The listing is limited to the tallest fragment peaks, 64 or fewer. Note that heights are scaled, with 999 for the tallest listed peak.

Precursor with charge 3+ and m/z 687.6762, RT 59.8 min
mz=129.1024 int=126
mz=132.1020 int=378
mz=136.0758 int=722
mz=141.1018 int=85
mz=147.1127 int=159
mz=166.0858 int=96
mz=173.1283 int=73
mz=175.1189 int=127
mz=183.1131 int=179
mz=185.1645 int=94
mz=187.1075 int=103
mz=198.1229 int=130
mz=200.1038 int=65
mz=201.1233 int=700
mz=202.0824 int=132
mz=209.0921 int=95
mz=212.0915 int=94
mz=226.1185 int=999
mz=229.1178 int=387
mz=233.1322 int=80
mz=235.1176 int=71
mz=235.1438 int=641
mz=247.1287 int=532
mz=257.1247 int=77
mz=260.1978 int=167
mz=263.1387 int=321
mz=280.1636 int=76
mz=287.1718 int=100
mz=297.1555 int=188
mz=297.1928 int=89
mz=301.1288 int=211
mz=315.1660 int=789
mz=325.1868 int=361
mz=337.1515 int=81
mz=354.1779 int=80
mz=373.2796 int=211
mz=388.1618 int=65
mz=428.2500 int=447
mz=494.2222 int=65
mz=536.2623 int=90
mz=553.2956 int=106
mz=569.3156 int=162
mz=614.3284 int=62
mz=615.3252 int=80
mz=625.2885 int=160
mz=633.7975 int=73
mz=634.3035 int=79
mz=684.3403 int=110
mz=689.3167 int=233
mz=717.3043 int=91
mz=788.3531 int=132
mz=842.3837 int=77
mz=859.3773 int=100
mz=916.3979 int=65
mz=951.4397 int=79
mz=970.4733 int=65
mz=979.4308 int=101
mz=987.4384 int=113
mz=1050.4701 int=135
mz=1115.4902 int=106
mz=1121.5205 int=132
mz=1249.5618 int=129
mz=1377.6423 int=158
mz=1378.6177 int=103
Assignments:
m/z 132.1020: y1
m/z 136.0758: immonium Y
m/z 200.1038: internal AGA
m/z 229.1178: y2-H2O
m/z 235.1438: a2
m/z 247.1287: y2
m/z 263.1387: b2
m/z 325.1868: internal PQV
m/z 354.1779: internal QQP
m/z 553.2956: internal PQVLD
m/z 625.2885: b12^2+
m/z 689.3167: b13^2+
m/z 842.3837: b8
m/z 951.4397: a9
m/z 979.4308: b9
m/z 1050.4701: b10
m/z 1121.5205: b11
m/z 1249.5618: b12
m/z 1377.6423: b13
Hits:
#1 VYAGAEHNHAAQQPQVLDI - 99%
Calculated monoisotopic mass: 2060.0076 Da
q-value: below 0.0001
Protein match: Large ribosomal subunit protein uL13 (rplM, B4EXL9)
Precursor neutral mass: 2060.007 Da
Residues the ladder does not order: V1-Y2, A3-N8, P14-L17

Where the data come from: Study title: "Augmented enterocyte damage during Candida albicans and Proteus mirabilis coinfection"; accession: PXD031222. Species in the dataset: Candida albicans and Proteus mirabilis HI4320. Pellets were bead-beaten in SDS lysis buffer; supernatants were concentrated on C4 SPE. Proteins were reduced, alkylated, acetone-precipitated and digested with trypsin/LysC. Nano-LC on a 50 cm C18 column, positive ESI, Q Exactive HF data-dependent Top15 HCD, label-free. Conditions of this sample: strain: HI4320; medium: KBM cell culture medium; treatment: none (unconditioned medium); time: 5 h. Digest: trypsin. Instrument = Q Exactive HF.